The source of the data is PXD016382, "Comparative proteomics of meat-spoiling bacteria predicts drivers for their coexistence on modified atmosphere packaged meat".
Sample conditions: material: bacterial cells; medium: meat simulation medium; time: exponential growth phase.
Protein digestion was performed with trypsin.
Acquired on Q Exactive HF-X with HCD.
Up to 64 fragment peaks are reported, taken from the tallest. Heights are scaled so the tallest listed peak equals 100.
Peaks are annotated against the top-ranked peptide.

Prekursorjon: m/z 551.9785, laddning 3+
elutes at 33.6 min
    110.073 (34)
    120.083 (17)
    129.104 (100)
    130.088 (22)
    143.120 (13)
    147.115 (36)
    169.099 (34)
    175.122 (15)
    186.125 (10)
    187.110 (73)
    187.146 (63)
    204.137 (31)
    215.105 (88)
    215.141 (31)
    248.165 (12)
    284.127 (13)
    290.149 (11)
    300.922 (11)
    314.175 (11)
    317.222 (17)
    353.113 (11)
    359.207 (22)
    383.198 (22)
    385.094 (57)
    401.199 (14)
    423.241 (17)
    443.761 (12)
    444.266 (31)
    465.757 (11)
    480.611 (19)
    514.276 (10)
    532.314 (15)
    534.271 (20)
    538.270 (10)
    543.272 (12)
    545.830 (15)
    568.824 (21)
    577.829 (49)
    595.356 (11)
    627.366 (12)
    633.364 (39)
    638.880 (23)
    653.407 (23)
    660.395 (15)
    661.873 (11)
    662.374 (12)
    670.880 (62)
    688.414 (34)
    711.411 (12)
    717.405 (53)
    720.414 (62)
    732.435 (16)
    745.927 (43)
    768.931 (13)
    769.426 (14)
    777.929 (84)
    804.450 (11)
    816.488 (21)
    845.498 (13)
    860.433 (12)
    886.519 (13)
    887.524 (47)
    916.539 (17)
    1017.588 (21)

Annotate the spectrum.
147.115,y1 +K
204.137,y2 +G
317.222,y3 +I
717.405,y7
359.207,y7++
845.498,y8 +K
916.539,y9 +A
1017.588,y10 +T
577.829,y11++ +H
627.366,y12++ +V
670.880,y13++ +S
720.414,y14++ +V
480.611,y14+++
777.929,y15++ +D
215.105,b2 +VD
314.175,b3 +V
129.104,y1-H2O
130.088,y1-NH3
186.125,y2-H2O
653.407,y7-CH4SO
545.830,y11-CH4SO++
568.824,y11-H2O++
638.880,y13-CH4SO++
661.873,y13-H2O++
688.414,y14-CH4SO++
711.411,y14-H2O++
745.927,y15-CH4SO++
383.198,b4-H2O
187.110,a2
423.241,internal VSVH
514.276,internal PGM[+15.9949]VI
110.073,Imm-H
662.374,y13-H2O++ iso1

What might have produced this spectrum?
- VDVSVHTAKPGM[+15.9949]VIGK 0.99